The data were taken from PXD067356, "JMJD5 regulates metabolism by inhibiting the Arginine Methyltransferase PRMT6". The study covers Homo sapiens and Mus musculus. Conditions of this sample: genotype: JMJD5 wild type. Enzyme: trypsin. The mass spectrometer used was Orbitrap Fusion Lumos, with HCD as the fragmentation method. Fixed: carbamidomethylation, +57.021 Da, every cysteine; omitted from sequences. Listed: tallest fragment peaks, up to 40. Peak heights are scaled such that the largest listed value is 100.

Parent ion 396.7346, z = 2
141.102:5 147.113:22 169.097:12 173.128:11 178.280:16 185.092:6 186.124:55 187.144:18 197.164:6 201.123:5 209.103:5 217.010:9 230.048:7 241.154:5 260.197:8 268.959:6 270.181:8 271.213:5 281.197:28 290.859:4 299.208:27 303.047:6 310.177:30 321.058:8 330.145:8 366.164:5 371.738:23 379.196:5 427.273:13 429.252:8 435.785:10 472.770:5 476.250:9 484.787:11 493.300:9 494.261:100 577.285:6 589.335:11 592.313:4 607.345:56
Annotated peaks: 147.113 = y1, 169.097 = b2-NH3, 185.092 = PS internal, 186.124 = b2, 271.213 = a3, 281.197 = b3-H2O, 299.208 = b3, 310.177 = y2, 379.196 = y3-H2O, 476.250 = y4-H2O, 494.261 = y4, 589.335 = y5-H2O, 607.345 = y5
ID: GKLPSYK - favoured
Measured neutral mass: 791.455 Da